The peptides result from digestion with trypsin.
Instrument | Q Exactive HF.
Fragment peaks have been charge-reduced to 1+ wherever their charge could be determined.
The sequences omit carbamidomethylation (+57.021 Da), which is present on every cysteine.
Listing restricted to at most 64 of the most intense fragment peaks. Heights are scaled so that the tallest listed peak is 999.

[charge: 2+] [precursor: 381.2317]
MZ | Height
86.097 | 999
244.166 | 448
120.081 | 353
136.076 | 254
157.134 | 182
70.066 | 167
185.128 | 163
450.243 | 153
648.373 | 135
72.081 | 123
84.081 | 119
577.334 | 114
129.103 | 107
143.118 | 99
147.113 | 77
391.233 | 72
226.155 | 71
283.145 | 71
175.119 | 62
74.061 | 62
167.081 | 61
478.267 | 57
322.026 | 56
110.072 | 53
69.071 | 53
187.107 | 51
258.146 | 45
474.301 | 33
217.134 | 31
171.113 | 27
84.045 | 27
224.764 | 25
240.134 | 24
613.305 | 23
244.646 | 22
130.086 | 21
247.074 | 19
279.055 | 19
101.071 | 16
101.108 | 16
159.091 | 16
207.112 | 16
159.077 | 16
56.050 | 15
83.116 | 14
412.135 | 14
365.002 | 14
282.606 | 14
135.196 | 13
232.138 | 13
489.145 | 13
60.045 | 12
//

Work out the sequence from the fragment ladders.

The precursor sits at m/z 381.2317 with charge 2+, so the neutral mass is 760.449 Da.

y series, read from the C-terminus, starting from water plus a proton (19.018):
y1 147.113: +128.095 = K
y2 244.166: +97.053 = P
y3 391.233: +147.067 = F
y4 478.267: +87.034 = S
y5 577.334: +99.067 = V
y6 648.373: +71.039 = A
From the final y ion to the whole peptide (MH+): 113.08 = L/I

The matched peptide is IAVSFPK, calculated mass 760.448 Da. These steps cannot tell L from I.

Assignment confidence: firm
Interpreted peaks: imm(S) = 60.045; imm(P) = 70.066; imm(V) = 72.081; imm(K-NH3) = 84.081; imm(L/I) = 86.097; imm(K) = 101.108; imm(F) = 120.081; y1-H2O = 129.103; y1-NH3 = 130.086; internal AV-CO = 143.118; y1 = 147.113; a2 = 157.134; internal AV = 171.113; b2 = 185.128; internal VS = 187.107; y2-H2O = 226.155; internal AVS-H2O = 240.134; y2 = 244.166; internal AVS = 258.146; y3 = 391.233; y4 = 478.267; y5 = 577.334; y6 = 648.373